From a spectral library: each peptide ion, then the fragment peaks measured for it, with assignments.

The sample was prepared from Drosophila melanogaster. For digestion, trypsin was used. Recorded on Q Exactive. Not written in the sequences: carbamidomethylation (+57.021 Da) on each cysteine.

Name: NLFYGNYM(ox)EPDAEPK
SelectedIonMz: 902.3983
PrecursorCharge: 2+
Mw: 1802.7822
productMz: [101.108, 120.081, 136.075, 183.112, 198.014, 200.140, 215.138, 226.154, 228.134, 237.124, 241.296, 242.975, 244.165, 283.145, 328.890, 373.209, 375.203, 413.168, 444.245, 656.321, 785.366, 818.084, 932.399, 943.864, 1202.524, 1266.516, 1366.598, 1647.167, 1835.854]
y: [0.045, 0.665, 0.177, 0.209, 0.053, 0.807, 0.051, 0.077, 0.662, 0.060, 0.053, 0.051, 0.617, 0.081, 0.069, 0.076, 1.000, 0.136, 0.145, 0.461, 0.085, 0.096, 0.292, 0.105, 0.121, 0.518, 0.132, 0.111, 0.132]
label: ["imm. K", "imm. F", "imm. Y", null, null, "a2", null, "y2-18", "b2", null, null, null, "y2", null, null, "y3", "b3", "internal-EPDA", "y4", "y6", "y7", null, "y8", null, "y11-64", "y11", null, null, null]
P(correct): 0.99